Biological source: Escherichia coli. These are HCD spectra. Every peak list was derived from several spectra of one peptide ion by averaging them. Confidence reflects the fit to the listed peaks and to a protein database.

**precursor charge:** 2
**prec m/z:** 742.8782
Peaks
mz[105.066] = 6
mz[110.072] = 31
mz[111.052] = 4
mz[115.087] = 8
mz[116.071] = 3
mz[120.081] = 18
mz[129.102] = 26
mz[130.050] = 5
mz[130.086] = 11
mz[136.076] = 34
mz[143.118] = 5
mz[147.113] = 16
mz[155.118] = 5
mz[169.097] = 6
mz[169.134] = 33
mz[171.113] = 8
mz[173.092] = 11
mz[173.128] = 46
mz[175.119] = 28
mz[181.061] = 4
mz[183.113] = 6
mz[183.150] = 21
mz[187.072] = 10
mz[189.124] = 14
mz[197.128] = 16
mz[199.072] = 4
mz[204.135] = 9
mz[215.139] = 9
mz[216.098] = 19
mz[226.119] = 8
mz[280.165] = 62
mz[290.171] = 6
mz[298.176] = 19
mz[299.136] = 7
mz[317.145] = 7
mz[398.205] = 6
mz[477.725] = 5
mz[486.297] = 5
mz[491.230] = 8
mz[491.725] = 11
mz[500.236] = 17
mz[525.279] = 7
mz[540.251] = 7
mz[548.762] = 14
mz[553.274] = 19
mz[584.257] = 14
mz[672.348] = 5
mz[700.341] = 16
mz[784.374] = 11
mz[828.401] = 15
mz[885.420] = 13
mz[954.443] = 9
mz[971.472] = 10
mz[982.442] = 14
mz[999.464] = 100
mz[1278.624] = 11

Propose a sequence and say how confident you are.
SQTVHFQGNPVTVA - firm, 99%

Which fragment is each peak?
- H immonium, 110.072
- F immonium, 120.081
- internal PV-CO, 169.134
- y(2)-H2O+, 171.113
- y(2)+, 189.124
- internal PV, 197.128
- b(2)-NH3+, 199.072
- b(2)+, 216.098
- internal PVT-H2O, 280.165
- y(3)+, 290.171
- internal PVT, 298.176
- b(3)-H2O+, 299.136
- b(3)+, 317.145
- b(4)-H2O+, 398.205
- y(5)+, 486.297
- b(9)-H2O++, 491.230
- b(9)-NH3++, 491.725
- b(9)++, 500.236
- a(5)+, 525.279
- b(10)-NH3++, 540.251
- b(10)++, 548.762
- b(5)+, 553.274
- a(6)+, 672.348
- b(6)+, 700.341
- b(7)+, 828.401
- b(8)+, 885.420
- a(9)+, 971.472
- b(9)-NH3+, 982.442
- b(9)+, 999.464
- b(12)-H2O+, 1278.624

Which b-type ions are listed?
b2, b3, b5, b6, b7, b8, b9 and b10.